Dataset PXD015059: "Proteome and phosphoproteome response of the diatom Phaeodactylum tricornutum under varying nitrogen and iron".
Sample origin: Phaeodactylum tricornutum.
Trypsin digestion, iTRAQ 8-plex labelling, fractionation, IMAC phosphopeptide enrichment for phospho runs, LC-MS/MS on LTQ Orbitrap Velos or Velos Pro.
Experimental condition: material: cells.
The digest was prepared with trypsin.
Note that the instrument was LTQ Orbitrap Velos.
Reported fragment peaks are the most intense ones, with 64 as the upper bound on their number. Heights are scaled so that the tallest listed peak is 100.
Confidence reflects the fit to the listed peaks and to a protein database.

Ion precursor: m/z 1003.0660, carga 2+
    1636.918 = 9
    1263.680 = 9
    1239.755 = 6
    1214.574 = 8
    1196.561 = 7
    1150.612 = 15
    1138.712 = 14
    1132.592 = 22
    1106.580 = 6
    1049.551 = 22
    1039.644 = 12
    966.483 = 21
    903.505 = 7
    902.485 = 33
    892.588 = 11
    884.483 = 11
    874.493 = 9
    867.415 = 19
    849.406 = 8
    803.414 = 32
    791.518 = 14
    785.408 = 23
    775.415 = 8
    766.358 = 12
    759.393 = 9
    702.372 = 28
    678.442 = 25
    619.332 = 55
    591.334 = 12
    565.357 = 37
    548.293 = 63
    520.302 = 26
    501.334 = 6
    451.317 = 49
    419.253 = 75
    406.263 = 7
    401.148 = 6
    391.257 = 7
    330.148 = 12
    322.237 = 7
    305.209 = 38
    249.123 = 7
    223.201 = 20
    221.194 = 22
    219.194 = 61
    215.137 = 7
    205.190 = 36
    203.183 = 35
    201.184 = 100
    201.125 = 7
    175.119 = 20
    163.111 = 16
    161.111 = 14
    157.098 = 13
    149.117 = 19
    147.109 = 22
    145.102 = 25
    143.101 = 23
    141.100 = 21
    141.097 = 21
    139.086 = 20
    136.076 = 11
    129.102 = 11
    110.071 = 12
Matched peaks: {"451.317": "y1 +K[+304.2054]", "565.357": "y2 +N", "678.442": "y3 +L", "791.518": "y4 +L", "1039.644": "y6 +FT", "1138.712": "y7 +V", "1239.755": "y8 +T", "419.253": "b1 +[+304.2054]-N", "548.293": "b2 +E", "619.332": "b3 +A", "766.358": "b4 +M[+15.9949]", "867.415": "b5 +T", "966.483": "b6 +V", "702.372": "b4-CH4SO", "803.414": "b5-CH4SO", "849.406": "b5-H2O", "902.485": "b6-CH4SO", "1049.551": "b7-CH4SO", "1263.680": "b9-CH4SO", "391.257": "a1", "520.302": "a2", "591.334": "a3", "305.209": "cleaved tag"}
Proposed sequence: [+304.2054]-NEAM[+15.9949]TVFTLLNK[+304.2054] (0.99)
Molecular formula: C75[13C]14H149N21[15N]2O26S | Calculated monoisotopic mass: 2004.1175 Da | Explained intensity: 46% | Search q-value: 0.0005 | Protein: 60S ribosomal protein L7a (PHATRDRAFT_23079, B7GA10) | Protein's organism: Phaeodactylum tricornutum | Observed mass: 2004.117 Da | Stretches of unproven order: F7-T8